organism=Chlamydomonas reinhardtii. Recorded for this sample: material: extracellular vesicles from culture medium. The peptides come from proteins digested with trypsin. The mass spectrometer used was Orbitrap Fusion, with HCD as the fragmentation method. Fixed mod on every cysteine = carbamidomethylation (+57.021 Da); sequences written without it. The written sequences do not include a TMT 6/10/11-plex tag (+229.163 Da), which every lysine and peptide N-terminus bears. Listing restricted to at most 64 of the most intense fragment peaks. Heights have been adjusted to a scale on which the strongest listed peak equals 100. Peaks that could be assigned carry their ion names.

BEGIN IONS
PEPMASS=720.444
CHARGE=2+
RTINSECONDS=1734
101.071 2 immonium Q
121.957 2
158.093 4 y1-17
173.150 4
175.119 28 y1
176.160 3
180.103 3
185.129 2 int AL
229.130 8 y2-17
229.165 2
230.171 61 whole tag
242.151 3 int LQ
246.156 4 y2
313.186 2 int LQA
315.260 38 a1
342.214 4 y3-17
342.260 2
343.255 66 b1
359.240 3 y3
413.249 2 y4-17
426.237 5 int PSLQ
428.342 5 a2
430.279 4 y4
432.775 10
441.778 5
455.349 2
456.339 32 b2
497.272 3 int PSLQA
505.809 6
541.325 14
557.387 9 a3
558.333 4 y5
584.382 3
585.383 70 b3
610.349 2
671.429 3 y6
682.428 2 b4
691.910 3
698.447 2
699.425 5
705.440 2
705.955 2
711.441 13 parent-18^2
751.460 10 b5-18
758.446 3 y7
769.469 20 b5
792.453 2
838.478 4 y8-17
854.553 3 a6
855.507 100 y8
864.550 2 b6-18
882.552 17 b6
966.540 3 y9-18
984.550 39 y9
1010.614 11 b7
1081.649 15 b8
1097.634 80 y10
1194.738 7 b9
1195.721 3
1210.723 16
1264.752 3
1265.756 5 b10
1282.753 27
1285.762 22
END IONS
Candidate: IIEPSLQALAR
Confidence: very high
Monoisotopic mass: 1438.8711 Da; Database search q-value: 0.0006; Source protein: Ubiquitin-ribosomal protein eL40z fusion protein (UBI1, P0CH11)